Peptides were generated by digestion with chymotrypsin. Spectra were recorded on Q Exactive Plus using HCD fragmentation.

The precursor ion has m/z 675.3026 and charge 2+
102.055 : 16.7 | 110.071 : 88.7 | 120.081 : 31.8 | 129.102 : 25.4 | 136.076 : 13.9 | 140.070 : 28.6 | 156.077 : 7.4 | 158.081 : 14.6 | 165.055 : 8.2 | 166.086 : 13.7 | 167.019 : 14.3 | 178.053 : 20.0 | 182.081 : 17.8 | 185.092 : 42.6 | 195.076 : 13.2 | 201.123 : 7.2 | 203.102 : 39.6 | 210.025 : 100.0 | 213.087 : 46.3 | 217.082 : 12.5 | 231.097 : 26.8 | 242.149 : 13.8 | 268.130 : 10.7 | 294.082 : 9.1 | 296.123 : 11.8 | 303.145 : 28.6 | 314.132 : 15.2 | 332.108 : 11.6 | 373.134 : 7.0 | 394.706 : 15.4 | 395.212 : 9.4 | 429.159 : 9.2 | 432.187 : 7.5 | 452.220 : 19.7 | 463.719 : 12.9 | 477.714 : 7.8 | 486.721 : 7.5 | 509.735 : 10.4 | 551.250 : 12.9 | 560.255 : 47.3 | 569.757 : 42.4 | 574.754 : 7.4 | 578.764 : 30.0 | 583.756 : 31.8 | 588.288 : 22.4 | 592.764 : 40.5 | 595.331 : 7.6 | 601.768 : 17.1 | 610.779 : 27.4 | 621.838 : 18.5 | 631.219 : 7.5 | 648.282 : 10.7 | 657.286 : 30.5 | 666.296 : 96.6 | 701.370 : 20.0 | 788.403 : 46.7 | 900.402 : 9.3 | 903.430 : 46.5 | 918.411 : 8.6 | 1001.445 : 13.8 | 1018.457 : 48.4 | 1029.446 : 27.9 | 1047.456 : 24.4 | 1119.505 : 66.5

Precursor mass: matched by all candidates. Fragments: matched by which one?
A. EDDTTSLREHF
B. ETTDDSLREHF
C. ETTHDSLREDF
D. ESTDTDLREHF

Chosen: B (ETTDDSLREHF). Compare the matched b and y ions: 11 for A, 18 for B, 8 for C and 10 for D.

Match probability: 0.99
Annotated peaks: 102.06 = a1+ | 110.07 = imm H | 120.08 = imm F | 166.09 = y1+ | 201.12 = int SL | 203.10 = a2+ | 213.09 = b2-H2O+ | 217.08 = int TD | 231.10 = b2+ | 303.15 = y2+ | 314.13 = b3-H2O+ | 332.11 = int TDD | 394.71 = y6++ | 429.16 = b4-H2O+ | 432.19 = y3+ | 452.22 = y7++ | 509.74 = y8++ | 551.25 = y9-H2O++ | 560.26 = y9++ | 583.76 = b10-H2O++ | 588.29 = y4+ | 592.76 = b10++ | 610.78 = y10++ | 631.22 = b6-H2O+ | 666.30 = prec-H2O++ | 701.37 = y5+ | 788.40 = y6+ | 900.40 = b8-H2O+ | 903.43 = y7+ | 918.41 = b8+ | 1018.46 = y8+ | 1029.45 = b9-H2O+ | 1047.46 = b9+ | 1119.51 = y9+